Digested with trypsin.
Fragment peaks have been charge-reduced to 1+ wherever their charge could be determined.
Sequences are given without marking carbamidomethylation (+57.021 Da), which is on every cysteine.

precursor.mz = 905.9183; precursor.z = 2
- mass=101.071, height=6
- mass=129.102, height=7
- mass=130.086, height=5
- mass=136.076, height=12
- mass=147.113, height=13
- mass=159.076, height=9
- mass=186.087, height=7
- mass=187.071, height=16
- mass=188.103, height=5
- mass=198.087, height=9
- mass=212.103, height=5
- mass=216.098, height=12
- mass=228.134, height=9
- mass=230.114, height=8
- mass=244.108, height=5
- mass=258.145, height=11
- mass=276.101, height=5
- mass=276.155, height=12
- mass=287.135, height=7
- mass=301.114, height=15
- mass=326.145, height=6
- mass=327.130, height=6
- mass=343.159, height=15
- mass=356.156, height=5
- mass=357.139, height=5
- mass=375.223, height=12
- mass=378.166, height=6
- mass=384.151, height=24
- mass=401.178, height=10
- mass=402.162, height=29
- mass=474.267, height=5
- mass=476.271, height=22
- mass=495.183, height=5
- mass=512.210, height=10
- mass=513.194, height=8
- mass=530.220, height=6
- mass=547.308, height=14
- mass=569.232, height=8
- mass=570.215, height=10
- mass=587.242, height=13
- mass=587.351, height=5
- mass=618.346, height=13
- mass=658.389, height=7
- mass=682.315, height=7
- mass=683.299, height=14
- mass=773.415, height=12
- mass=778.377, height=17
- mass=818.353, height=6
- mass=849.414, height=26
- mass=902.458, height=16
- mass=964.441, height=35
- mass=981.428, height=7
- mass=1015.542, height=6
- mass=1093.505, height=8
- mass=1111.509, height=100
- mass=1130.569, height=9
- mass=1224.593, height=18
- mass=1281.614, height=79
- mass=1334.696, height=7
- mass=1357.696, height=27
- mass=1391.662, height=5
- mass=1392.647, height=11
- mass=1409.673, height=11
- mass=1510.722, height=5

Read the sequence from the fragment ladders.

Precursor m/z = 905.9183, charge = 2+, neutral mass = 1809.822 Da.

y ladder as read from the C-terminus, with water plus a proton (19.018) as the base:
y1 147.113: +128.095 = K
y2 276.155: +129.042 = E
y3 375.223: +99.068 = V
y4 476.271: +101.048 = T
y5 547.308: +71.037 = A
y6 618.346: +71.038 = A
y7 778.377: +160.031 = C(+57.02)
y8 849.414: +71.037 = A
y9 964.441: +115.027 = D
y10 1111.509: +147.068 = F
y11 1224.593: +113.084 = L/I
y12 1281.614: +57.021 = G
y13 1409.673: +128.059 = Q
y14 1510.722: +101.049 = T
Beyond the last y ion, up to the whole peptide (MH+): 300.11 = perhaps H + Y, or N + W (order unknown)

b ladder as read from the N-terminus, with a proton (1.007) as the base:
b 187.071: +186.064 = perhaps W, or A + D, or E + G (order unknown)
b 301.114: +114.043 = N
b 402.162: +101.048 = T
b 530.220: +128.058 = Q
b 587.242: +57.022 = G

Reading, N- to C-terminus: (186.064 Da)NTQGLFDACAATVEK (unresolved stretches are given as masses). Any L could be I.

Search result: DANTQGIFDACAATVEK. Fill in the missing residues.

Gap 186.064 -> DA (186.064)
The peptide's calculated mass is 1809.820 Da.

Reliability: firm, 99%
Fragment matches: imm Q 101.071, y1-H2O 129.102, y1-NH3 130.086, y1 147.113, a2 159.076, internal AN 186.087, b2 187.071, internal NT-CO 188.103, internal NT-H2O 198.087, internal TQ-H2O 212.103, internal NT 216.098, internal TQ 230.114, y2-H2O 258.145, y2 276.155, internal ANT 287.135, b3 301.114, y3 375.223, b4-H2O 384.151, internal NTQG 401.178, b4 402.162, y4 476.271, b5-H2O 512.210, b5-NH3 513.194, b5 530.220, y5 547.308, b6-H2O 569.232, b6-NH3 570.215, b6 587.242, y6 618.346, b7-H2O 682.315, b7-NH3 683.299, y7 778.377, y8 849.414, y9 964.441, y10-H2O 1093.505, y10 1111.509, y11 1224.593, y12 1281.614, y13-H2O 1391.662, y13-NH3 1392.647, y13 1409.673, y14 1510.722